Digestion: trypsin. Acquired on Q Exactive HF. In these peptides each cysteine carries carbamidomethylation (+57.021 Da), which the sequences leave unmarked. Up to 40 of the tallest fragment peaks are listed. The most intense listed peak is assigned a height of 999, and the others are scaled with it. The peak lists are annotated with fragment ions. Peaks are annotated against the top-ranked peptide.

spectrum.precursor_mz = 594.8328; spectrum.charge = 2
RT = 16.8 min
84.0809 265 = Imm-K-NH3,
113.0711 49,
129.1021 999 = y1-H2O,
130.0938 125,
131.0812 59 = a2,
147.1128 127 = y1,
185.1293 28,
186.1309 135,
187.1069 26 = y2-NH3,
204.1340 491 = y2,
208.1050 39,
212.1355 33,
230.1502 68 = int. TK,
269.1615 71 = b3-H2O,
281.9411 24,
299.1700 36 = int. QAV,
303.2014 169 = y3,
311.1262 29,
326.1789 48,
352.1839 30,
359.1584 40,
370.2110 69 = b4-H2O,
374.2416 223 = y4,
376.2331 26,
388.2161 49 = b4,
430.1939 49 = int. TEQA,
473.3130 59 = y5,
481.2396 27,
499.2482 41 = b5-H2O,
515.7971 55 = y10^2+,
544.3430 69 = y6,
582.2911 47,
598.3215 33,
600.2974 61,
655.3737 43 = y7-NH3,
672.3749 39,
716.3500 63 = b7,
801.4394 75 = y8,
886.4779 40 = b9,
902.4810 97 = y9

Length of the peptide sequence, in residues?
The peptide is 12 residues long.

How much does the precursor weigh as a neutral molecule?
1187.651 Da, found by subtracting 1.00728 from the m/z and multiplying the difference by 2.

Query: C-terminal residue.
The residue is lysine (K).

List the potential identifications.
GTKTEQAVAVGK
Conf.: 99%
Could also be: none in contention

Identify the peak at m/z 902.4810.
m/z 902.4810 corresponds to y9, i.e. the last 9 residues (TEQAVAVGK), charge 1+.